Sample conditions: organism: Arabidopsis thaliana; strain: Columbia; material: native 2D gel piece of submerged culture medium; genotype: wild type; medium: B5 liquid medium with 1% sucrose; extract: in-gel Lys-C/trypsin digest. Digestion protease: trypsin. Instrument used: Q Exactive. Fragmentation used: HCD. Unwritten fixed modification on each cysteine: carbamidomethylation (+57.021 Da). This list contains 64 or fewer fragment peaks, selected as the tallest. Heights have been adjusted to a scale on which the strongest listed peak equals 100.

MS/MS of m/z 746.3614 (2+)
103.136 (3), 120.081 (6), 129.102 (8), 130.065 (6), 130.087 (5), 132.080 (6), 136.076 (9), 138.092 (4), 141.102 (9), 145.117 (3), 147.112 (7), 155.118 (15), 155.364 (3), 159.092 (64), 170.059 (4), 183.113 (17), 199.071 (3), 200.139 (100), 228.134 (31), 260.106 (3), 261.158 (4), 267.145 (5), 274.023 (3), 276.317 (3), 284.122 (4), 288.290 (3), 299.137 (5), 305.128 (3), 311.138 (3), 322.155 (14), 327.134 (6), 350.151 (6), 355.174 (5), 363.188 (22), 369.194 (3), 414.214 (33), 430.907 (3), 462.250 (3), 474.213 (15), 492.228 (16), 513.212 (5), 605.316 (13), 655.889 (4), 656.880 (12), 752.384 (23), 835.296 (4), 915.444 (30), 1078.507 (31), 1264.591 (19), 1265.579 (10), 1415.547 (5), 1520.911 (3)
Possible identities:
1. NLWYYFIESEK [firm, 99%]
Modified residues: none
Chemical formula: C73H98N14O20
Intensity explained: 76%
Backbone bonds with an ion: 8 of 10
Peaks accounted for:
a(2)	200.14
Imm-W	159.09
b(3)	414.21
y(8)	1078.51
b(2)	228.13
y(7)	915.44
y(6)	752.38
y(3)	363.19
y(9)	1264.59
y(4)	492.23
y(4)-H2O	474.21
internal WY-CO	322.16
y(5)	605.32
Imm-Y	136.08
y(1)-H2O	129.10
y(1)	147.11
internal YY	327.13
Imm-F	120.08
internal WY	350.15
internal WYY	513.21
internal YY-CO	299.14
y(1)-NH3	130.09
internal FI	261.16
internal YF	311.14